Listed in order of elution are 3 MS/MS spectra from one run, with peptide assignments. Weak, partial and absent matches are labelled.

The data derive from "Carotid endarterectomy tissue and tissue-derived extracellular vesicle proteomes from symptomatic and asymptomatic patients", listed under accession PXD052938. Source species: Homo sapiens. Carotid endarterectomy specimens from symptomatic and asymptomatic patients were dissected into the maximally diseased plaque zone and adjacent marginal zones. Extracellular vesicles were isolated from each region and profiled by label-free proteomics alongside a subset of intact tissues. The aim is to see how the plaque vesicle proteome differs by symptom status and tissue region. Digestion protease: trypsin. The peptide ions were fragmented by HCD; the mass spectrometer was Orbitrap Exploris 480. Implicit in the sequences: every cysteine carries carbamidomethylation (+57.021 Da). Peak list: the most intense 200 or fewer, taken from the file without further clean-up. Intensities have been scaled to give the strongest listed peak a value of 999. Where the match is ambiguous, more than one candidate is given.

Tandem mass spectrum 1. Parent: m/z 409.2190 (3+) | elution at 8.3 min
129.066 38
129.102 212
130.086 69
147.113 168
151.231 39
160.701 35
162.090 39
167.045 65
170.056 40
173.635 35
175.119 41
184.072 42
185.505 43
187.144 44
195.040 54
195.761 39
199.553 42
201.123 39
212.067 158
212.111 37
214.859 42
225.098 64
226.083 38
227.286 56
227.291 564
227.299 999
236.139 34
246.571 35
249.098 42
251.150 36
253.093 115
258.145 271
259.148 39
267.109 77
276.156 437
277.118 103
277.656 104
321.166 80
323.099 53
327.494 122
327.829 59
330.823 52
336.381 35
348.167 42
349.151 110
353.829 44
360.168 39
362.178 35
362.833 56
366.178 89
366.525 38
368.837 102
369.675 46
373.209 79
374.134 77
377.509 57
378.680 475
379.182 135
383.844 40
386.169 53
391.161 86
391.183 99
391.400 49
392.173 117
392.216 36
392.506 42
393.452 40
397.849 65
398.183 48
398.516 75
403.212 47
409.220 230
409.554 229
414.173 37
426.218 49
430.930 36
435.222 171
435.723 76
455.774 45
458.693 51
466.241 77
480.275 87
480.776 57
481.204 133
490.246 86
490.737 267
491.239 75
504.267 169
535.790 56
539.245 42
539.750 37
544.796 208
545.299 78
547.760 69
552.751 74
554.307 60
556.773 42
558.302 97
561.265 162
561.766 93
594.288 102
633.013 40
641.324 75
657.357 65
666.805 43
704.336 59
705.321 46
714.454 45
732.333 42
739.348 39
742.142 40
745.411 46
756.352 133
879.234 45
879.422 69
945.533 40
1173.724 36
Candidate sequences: no confident match

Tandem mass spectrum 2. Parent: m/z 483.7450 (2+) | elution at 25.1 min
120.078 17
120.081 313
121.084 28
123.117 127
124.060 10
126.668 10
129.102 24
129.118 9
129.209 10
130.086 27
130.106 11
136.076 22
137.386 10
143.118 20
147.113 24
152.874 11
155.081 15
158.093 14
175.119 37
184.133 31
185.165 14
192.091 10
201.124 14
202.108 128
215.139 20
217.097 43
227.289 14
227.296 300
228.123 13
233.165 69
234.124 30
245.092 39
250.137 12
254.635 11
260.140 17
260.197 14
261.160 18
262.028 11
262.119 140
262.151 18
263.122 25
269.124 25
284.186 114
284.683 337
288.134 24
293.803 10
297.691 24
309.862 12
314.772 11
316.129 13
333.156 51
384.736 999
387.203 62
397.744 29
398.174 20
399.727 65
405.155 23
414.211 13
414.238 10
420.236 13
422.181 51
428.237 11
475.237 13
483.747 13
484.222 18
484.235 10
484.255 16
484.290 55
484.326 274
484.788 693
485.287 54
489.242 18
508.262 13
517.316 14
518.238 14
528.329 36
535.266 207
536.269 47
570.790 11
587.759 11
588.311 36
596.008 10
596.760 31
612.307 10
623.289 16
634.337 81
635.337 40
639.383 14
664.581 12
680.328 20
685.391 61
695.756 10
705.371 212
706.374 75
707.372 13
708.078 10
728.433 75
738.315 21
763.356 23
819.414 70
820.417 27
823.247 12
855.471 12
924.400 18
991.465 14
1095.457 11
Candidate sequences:
1. FNAVLCSR [99%]
Molecular formula: C41H67N13O12S
Explained intensity: 26%
Backbone bonds with an ion: 7 of 7
From protein: Annexin A11 (ANXA11, P50995)
Taxon: Homo sapiens
Order not shown by the fragments: none
Assignments: [(120.081, "imm(F)"), (705.371, "y6"), (535.266, "y4"), (262.119, "b2"), (634.337, "y5"), (706.374, "y6 isotope"), (819.414, "y7"), (422.181, "y3"), (333.156, "b3"), (536.269, "y4 isotope"), (635.337, "y5 isotope"), (245.092, "b2-17"), (175.119, "y1"), (234.124, "a2"), (121.084, "imm(F) isotope"), (820.417, "y7 isotope"), (263.122, "b2 isotope"), (405.155, "y3-17"), (262.151, "y2"), (158.093, "y1-17"), (518.238, "y4-17"), (707.372, "y6 2nd isotope"), (316.129, "b3-17"), (414.211, "b4-18"), (483.747, "parent^2+")]

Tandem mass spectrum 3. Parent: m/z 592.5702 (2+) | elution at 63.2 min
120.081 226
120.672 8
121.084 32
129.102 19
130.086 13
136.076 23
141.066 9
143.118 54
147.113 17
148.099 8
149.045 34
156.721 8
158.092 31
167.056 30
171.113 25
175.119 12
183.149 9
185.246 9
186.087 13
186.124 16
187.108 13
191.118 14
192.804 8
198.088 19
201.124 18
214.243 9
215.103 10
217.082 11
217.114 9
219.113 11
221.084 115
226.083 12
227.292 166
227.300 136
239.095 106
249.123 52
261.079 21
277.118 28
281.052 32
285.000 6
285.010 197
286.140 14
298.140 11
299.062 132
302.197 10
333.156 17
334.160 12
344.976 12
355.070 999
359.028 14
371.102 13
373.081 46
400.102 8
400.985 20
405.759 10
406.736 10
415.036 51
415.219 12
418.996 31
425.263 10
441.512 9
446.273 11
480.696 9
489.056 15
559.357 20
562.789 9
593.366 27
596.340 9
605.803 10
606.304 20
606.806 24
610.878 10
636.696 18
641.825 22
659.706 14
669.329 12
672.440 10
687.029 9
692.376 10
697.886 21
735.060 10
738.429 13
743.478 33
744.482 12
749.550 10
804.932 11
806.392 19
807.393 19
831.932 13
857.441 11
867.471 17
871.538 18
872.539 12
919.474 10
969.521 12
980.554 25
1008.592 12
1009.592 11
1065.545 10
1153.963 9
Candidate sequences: unassigned
Part of the spectrum fits: NAFACFDEEASGFIHEDHLR (4+, m/z 592.01): y1 175.119, b2 186.087, b3 333.156, y3 425.263, y5 669.329, y6 806.392, y7 919.474